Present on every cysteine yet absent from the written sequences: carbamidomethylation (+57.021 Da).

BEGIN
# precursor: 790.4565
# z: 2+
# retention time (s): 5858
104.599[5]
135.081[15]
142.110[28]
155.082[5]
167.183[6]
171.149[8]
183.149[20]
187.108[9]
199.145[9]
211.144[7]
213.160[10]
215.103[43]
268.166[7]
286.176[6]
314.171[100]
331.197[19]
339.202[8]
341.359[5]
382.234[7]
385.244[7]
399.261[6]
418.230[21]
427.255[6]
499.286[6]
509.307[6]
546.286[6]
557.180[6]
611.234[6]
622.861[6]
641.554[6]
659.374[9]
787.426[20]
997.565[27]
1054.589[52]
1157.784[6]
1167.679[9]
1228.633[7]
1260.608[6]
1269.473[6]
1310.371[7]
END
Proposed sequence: VDVVLGPIQLQSPSK
Probability correct: 0.99
Also possible: none
Mods: none | Chemical formula: C71H122N18O22 | Bonds covered: 10 of 14 | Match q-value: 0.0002 | Protein match: Scavenger receptor cysteine-rich domain-containing protein DMBT1 (Dmbt1, Q60997) | Position in protein: 2011-2025 | Organism: Mus musculus | Order not shown by the fragments: V1-D2, P7-I8, P13-K15
Assignments:
mz,ion
314.171,b3
1054.589,y10
215.103,b2
997.565,y9
418.230,y4
183.149,internal-PI-CO
787.426,y7
331.197,y3
213.160,internal-VL
199.145,internal-VV
187.108,a2
1167.679,y11
659.374,y6
339.202,internal-PIQ
171.149,internal-VV-CO
268.166,internal-LGP
211.144,internal-PI
499.286,y9^2
286.176,a3
546.286,y5
427.255,internal-DVVL
155.082,internal-GP

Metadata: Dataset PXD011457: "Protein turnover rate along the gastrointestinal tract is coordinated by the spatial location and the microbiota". Material from Mus musculus was analysed. Conditions of this sample: fraction: SAX fraction pH 11. Digestion: trypsin. Frag. method: HCD.